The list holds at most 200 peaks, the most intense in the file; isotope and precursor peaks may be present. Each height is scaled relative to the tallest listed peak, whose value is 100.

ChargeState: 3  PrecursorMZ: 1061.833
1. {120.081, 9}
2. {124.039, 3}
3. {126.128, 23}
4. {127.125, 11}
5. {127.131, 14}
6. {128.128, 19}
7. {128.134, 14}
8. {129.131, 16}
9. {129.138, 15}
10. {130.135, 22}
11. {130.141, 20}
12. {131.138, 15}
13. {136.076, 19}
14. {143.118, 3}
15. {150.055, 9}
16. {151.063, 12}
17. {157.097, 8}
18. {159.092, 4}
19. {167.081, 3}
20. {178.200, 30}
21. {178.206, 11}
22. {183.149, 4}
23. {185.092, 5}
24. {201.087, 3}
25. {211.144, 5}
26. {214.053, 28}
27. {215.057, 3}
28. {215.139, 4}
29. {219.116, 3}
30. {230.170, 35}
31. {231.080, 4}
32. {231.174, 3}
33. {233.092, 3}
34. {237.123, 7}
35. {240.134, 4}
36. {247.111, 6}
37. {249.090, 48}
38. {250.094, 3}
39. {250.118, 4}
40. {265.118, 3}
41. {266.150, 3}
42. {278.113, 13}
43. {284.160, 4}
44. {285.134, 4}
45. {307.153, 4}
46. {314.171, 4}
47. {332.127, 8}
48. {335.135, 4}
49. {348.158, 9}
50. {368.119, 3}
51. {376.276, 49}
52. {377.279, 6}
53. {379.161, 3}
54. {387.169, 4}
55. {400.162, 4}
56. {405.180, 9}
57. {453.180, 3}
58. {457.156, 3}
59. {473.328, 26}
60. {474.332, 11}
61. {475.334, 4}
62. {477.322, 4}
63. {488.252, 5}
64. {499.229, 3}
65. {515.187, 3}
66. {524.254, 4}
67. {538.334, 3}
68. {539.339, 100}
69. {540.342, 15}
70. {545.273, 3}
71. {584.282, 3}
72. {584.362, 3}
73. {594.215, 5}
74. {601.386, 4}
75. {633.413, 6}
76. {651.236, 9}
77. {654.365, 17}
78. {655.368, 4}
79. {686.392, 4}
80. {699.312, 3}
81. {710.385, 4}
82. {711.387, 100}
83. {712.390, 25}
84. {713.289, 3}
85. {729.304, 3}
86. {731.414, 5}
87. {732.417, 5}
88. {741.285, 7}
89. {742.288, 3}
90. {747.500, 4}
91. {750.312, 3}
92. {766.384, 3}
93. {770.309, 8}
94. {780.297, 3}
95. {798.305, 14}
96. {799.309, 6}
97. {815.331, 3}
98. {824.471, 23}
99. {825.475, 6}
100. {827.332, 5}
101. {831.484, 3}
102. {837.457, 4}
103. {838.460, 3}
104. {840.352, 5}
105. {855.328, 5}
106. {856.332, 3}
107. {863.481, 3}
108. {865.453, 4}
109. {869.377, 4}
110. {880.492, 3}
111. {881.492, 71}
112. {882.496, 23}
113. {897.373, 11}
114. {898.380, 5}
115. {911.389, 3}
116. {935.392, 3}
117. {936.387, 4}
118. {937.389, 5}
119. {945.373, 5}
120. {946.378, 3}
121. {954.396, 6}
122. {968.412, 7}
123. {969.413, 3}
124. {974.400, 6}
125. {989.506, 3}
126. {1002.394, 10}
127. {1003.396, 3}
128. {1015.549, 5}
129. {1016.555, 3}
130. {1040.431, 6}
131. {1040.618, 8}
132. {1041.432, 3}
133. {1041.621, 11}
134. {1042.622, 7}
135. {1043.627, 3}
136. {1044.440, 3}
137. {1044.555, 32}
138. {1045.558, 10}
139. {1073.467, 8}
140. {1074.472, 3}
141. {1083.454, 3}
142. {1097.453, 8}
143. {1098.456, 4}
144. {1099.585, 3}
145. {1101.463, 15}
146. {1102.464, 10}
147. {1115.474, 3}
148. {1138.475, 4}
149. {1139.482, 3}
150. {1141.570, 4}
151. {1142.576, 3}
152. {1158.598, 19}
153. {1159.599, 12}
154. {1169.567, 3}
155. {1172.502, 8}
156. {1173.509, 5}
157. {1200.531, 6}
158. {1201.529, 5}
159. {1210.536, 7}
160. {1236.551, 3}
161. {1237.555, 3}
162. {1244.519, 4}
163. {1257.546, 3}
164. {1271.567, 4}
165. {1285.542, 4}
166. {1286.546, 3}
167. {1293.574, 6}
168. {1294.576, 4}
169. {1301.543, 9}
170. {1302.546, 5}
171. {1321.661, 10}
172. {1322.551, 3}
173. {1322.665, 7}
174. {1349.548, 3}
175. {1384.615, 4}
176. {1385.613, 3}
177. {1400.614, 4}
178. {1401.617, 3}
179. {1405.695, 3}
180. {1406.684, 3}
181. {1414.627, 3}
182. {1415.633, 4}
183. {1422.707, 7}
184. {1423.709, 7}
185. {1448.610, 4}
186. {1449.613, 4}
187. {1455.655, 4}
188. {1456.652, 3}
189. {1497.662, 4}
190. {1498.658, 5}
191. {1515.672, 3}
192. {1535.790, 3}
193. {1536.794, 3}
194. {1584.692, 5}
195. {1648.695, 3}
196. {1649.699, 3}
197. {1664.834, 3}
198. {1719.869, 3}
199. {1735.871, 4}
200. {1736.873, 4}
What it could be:
#1 TM[Oxidation]VGFGPEDDHFVAELTYNYGIGDYK[TMT6plex] | 99%
Chemical formula: C142[13C]4H208N31[15N]O46S; Explained intensity: 63%; Bond coverage: 17 of 25; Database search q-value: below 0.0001; Source protein: Glyoxalase domain-containing protein 4 (Glod4, Q9CPV4); Observed mass: 3182.477 Da
Fragment matches:
mz,ion
120.081,imm F
126.128,reporter
127.125,reporter
127.131,reporter
128.128,reporter
128.134,reporter
129.131,reporter
129.138,reporter
130.135,reporter
130.141,reporter
131.138,reporter
136.076,imm Y
157.097,internal VG
185.092,b2-CH4SO
201.087,internal AE
215.139,internal LT
219.116,internal M[Oxidation]V-CO
230.170,whole tag
231.080,b2-H2O
231.174,whole tag iso1
237.123,internal TY-CO
247.111,internal M[Oxidation]V
249.090,b2
250.094,b2 iso1
250.118,internal YN-CO
265.118,internal TY
278.113,internal YN
284.160,b3-CH4SO
285.134,internal HF
314.171,internal AEL
335.135,internal NYG
348.158,b3
368.119,internal DDH
376.276,y1
377.279,y1 iso1
379.161,internal TYN
387.169,b4-H2O
400.162,internal DHF
405.180,b4
457.156,internal PEDD
488.252,b5-CH4SO
499.229,internal DHFV
515.187,internal DDHF
539.339,y2
540.342,y2 iso1
545.273,b6-CH4SO
594.215,internal PEDDH
654.365,y3
655.368,y3 iso1
711.387,y4
712.390,y4 iso1
741.285,internal PEDDHF
742.288,internal PEDDHF iso1
824.471,y5
825.475,y5 iso1
863.481,y6-H2O
881.492,y6
882.496,y6 iso1
1044.555,y7
1045.558,y7 iso1
1138.475,b11-CH4SO
1139.482,b11-CH4SO iso1
1141.570,y8-NH3
1142.576,y8-NH3 iso1
1158.598,y8
1159.599,y8 iso1
1285.542,b12-CH4SO
1286.546,b12-CH4SO iso1
1321.661,y9
1322.665,y9 iso1
1349.548,b12
1384.615,b13-CH4SO
1385.613,b13-CH4SO iso1
1405.695,y10-NH3
1422.707,y10
1423.709,y10 iso1
1448.610,b13
1449.613,b13 iso1
1455.655,b14-CH4SO
1456.652,b14-CH4SO iso1
1535.790,y11
1536.794,y11 iso1
1584.692,b15-CH4SO
1648.695,b15
1649.699,b15 iso1
1664.834,y12
1735.871,y13
1736.873,y13 iso1

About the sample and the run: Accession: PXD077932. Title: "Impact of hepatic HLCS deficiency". The sample was obtained from Mus musculus. Experimental condition: run type: fraction series; material: liver; genotype: Hlcs floxed; time: 24 h fasted; tmt mix: eGFP-injected control and iCre-injected Hlcs liver knockout; fraction: 15. Protease: trypsin. Data were collected with HCD fragmentation on Orbitrap Fusion Lumos.